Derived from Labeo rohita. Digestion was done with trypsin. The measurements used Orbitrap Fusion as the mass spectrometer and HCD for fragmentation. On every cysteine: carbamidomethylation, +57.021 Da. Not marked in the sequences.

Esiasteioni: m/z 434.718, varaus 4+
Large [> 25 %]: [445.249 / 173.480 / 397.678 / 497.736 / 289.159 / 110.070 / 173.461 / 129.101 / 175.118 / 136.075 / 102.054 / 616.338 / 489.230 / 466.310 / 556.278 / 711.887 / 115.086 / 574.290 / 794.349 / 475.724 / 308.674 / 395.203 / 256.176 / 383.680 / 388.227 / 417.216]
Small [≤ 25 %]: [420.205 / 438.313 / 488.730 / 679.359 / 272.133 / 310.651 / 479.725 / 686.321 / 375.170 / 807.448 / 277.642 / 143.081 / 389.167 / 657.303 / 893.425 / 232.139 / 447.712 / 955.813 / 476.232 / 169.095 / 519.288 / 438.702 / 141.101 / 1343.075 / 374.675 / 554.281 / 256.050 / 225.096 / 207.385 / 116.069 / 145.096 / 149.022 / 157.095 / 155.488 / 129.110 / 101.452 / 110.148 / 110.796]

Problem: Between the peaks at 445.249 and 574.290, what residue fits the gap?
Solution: Gap of 129.041 observed, consistent with residue mass 129.043 for glutamate (E).

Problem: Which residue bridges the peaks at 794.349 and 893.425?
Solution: The interval measures 99.076 and matches valine (V), residue mass 99.068.

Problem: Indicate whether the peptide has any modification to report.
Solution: Negative.

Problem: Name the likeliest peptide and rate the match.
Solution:
  QNREEHVTPAEGVNR 99%

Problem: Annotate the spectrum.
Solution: 102.054 = imm. E; 110.070 = imm. H; 175.118 = y1; 225.096 = b2-H2O; 272.133 = y2-NH3; 289.159 = y2; 388.227 = y3; 389.167 = b6-NH3++; 397.678 = b6++; 438.702 = b7-NH3++; 445.249 = y4; 488.730 = b8-H2O++; 497.736 = b8++; 556.278 = y5-H2O; 574.290 = y5; 794.349 = b6; 893.425 = b7

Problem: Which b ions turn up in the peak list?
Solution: b6, b7 and b8.

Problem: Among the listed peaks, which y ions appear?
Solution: y1, y2, y3, y4 and y5.